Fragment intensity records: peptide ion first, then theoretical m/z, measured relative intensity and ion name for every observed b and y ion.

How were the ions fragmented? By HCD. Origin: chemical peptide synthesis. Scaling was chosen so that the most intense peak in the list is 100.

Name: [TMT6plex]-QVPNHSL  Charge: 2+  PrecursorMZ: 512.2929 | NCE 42
110.071	100	H immonium
132.102	4	y1
219.134	4	y2
356.193	4	y3
358.229	46	b1
403.230	6	b5++
446.746	3	b6++
457.297	66	b2
554.350	4	b3
567.289	2	y5
668.393	59	b4

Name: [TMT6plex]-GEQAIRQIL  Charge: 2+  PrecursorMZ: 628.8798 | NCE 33
416.234	33	b2
442.761	100	b6++
506.790	67	b7++
563.333	100	b8++
615.330	67	b4
728.414	33	b5

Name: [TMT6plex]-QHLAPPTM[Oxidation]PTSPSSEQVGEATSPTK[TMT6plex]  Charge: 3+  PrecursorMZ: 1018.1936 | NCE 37
248.147	1	b2++
287.692	1	y3++
304.690	1	b3++
340.208	5	b4++
358.229	12	b1
376.276	17	y1
388.734	4	b5++
477.323	3	y2
487.785	2	b7++
495.288	24	b2
561.302	5	b8++
574.376	47	y3
608.372	38	b3
661.408	25	y4
679.409	100	b4
762.456	19	y5
776.462	4	b5
833.493	13	y6
903.948	2	b15++
962.536	4	y7
974.562	4	b7
1019.557	26	y8
1118.625	7	y9
1121.598	4	b8
1246.684	2	y10
1646.844	1	y14

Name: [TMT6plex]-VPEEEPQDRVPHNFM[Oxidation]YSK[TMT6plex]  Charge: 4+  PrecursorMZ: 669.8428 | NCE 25
313.689	3	y3++
329.239	25	b1
376.276	16	y1
387.207	10	y4++
460.741	18	y5++
463.308	45	y2
508.605	16	y10+++
517.763	18	y6++
548.284	25	b12+++
555.334	13	b3
586.292	100	y7++
621.984	76	y13+++
626.371	70	y3
634.818	16	y8++
635.322	78	b14+++
655.333	19	b9++
664.998	27	y14+++
684.333	91	b15+++
704.867	30	b10++
708.012	10	y15+++
738.688	22	b16+++
753.393	6	b11++
767.698	4	b17+++
773.406	40	y4
783.377	30	y17+++
813.419	51	b5
821.923	70	b12++
878.944	25	b13++
920.475	24	y5
932.472	18	y13++
952.479	10	b14++
1034.518	4	y6
1153.557	10	b8

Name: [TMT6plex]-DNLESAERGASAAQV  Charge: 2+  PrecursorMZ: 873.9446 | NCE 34
118.086	4	y1
246.145	14	y2
317.182	5	y3
345.197	100	b1
459.240	54	b2
572.324	32	b3
572.793	26	b8++
601.304	5	b9++
603.310	1	y7
636.823	8	b10++
680.339	18	b11++
701.367	55	b4
701.850	23	y14++
715.857	31	b12++
751.376	34	b13++
759.411	23	y8
788.399	27	b5
815.405	53	b14++
859.436	30	b6
888.453	4	y9
959.490	8	y10
988.478	24	b7
1046.522	31	y11
1144.580	1	b8
1175.565	18	y12
1288.649	11	y13
1402.692	35	y14
1430.707	3	b12
1501.744	4	b13

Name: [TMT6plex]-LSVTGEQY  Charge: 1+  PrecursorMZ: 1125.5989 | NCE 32
310.140	4	y2
343.254	56	b1
430.286	87	b2
529.355	79	b3
597.251	4	y5
630.402	62	b4
687.424	37	b5
816.466	100	b6
944.525	61	b7

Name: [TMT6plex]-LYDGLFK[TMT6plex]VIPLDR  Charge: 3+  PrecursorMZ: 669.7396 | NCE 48
175.119	100	y1
290.146	7	y2
343.254	27	b1
403.230	1	y3
500.283	36	y4
506.318	11	b2
535.350	2	y7++
608.884	3	y8++
613.367	11	y5
621.345	35	b3
648.392	37	b7++
678.366	20	b4
693.937	10	y10++
697.926	11	b8++
712.435	8	y6
754.468	2	b9++
791.450	20	b5
832.982	2	y12++
938.518	8	b6
1216.761	1	y8

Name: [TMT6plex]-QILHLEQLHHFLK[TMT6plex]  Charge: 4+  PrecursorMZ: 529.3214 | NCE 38
120.081	17	F immonium
358.229	37	b1
361.232	60	b4++
376.276	66	y1
387.247	51	y4++
417.774	14	b5++
455.777	13	y5++
471.313	71	b2
482.295	38	b6++
489.360	100	y2
493.619	10	b10+++
510.963	10	y10+++
512.319	2	y6++
542.642	2	b11+++
546.324	94	b7++
576.348	6	y7++
584.397	82	b3
602.866	43	b8++
636.428	96	y3
640.869	22	y8++
671.396	22	b9++
697.411	32	y9++
721.456	16	b4
765.941	14	y10++
773.487	28	y4
834.540	4	b5
910.546	6	y5
963.582	5	b6
1091.641	6	b7
1204.725	8	b8

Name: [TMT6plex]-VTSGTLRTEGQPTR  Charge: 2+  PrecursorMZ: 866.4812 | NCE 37
175.119	86	y1
329.239	63	b1
373.219	26	y3
430.286	21	b2
501.278	5	y4
517.318	12	b3
558.299	100	y5
574.340	12	b4
587.835	14	b9++
608.326	7	y11++
651.842	7	y12++
675.387	12	b5
680.375	26	b11++
687.342	9	y6
702.365	9	y13++
728.901	7	b12++
779.425	35	b13++
944.573	9	b7
1174.663	49	b9
1231.684	9	b10
1359.743	26	b11
1403.724	14	y13
1557.843	40	b13

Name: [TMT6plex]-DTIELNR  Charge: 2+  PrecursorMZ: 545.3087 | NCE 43
175.119	76	y1
289.162	9	y2
345.197	41	b1
402.246	38	y3
446.245	61	b2
559.329	53	b3
644.373	13	y5
688.371	100	b4
745.420	50	y6
801.456	14	b5

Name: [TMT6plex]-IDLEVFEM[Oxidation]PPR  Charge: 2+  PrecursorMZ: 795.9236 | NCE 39
175.119	30	y1
272.172	9	y2
343.254	28	b1
369.224	50	y3
458.281	96	b2
516.260	5	y4
571.365	25	b3
700.408	100	b4
799.476	70	b5
891.439	1	y7
946.545	33	b6
1075.587	29	b7

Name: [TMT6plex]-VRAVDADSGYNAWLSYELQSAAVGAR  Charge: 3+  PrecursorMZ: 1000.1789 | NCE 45
175.119	61	y1
243.174	12	b2++
246.156	5	y2
278.692	4	b3++
303.178	20	y3
328.226	4	b4++
329.239	14	b1
385.740	65	b5++
402.246	16	y4
473.283	12	y5
478.772	88	b7++
485.340	12	b2
522.288	22	b8++
544.320	19	y6
550.799	66	b9++
631.352	28	y7
632.330	38	b10++
655.445	8	b4
689.352	100	b11++
724.870	18	b12++
759.411	26	y8
770.472	86	b5
841.509	6	b6
872.495	45	y9
956.536	66	b7
999.500	7	b16++
1001.537	24	y10
1043.568	11	b8
1100.590	53	b9
1164.601	21	y11
1251.633	47	y12
1263.653	14	b10
1364.717	20	y13
1377.696	15	b11

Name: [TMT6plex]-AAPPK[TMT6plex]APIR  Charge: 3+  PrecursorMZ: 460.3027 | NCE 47
175.119	87	y1
288.203	4	y2
301.207	62	b1
372.244	100	b2
385.256	18	y3
455.805	11	y6++
456.293	19	y4
462.308	56	b5++
469.297	14	b3
497.826	22	b6++
504.332	26	y7++
539.850	6	y8++
813.551	2	y5
910.604	9	y6
1007.656	5	y7

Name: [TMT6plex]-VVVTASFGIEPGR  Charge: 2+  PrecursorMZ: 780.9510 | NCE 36
175.119	21	y1
329.193	100	y3
329.239	74	b1
428.307	67	b2
527.375	36	b3
628.423	22	b4
699.460	14	b5
786.492	14	b6
862.442	16	y8
933.479	15	y9
990.582	24	b8
1034.526	30	y10
1103.666	8	b9
1133.595	29	y11
1232.709	52	b10